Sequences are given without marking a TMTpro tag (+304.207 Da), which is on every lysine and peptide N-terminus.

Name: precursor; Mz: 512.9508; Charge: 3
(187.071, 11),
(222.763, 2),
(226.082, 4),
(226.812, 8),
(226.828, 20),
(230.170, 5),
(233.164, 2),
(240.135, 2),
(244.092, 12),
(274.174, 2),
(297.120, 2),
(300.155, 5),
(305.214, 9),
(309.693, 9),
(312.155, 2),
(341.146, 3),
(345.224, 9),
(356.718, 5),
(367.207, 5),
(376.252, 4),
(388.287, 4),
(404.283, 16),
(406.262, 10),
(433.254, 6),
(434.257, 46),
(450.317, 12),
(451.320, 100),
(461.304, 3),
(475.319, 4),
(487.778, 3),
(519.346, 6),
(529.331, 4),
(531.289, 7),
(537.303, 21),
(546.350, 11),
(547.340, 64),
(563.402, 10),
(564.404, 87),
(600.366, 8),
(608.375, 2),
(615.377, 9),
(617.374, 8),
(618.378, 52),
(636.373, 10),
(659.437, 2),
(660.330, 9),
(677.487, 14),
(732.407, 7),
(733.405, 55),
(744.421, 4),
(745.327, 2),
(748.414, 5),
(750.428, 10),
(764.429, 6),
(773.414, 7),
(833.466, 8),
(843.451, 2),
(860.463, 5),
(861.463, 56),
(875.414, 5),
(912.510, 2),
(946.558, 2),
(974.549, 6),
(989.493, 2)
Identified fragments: 345.224 = y3, 531.289 = y5, 660.330 = y6, 773.414 = y7, 406.262 = b1, 537.303 = b2, 636.373 = b3, 764.429 = b4, 608.375 = a3, 305.214 = intact tag
Proposed sequence: TMVQLEADLGR
Reliability: very likely
Modifications: only the fixed ones | Formula: C59[13C]7H114N16[15N]2O21S | Monoisotopic mass: 1535.8302 Da | Precursor error: +0.2 ppm | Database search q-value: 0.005 | Protein's organism: Bdellovibrio bacteriovorus | Measured neutral mass: 1535.831 Da | Order taken from the database: A7-D8, L9-R11

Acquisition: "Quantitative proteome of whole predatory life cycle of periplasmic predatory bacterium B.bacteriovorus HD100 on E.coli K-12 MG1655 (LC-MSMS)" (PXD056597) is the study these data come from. This one is from Bdellovibrio bacteriovorus HD100. Cell pellets boiled in SDS/DTT, SP3 cleanup, trypsin digestion, TMTpro 18-plex labelling with pooled reference, high-pH reversed-phase prefractionation into 9 pools, nano-LC C18 DDA on Orbitrap with HCD. The digestion used trypsin. Mass spectrometer: Orbitrap Fusion Lumos.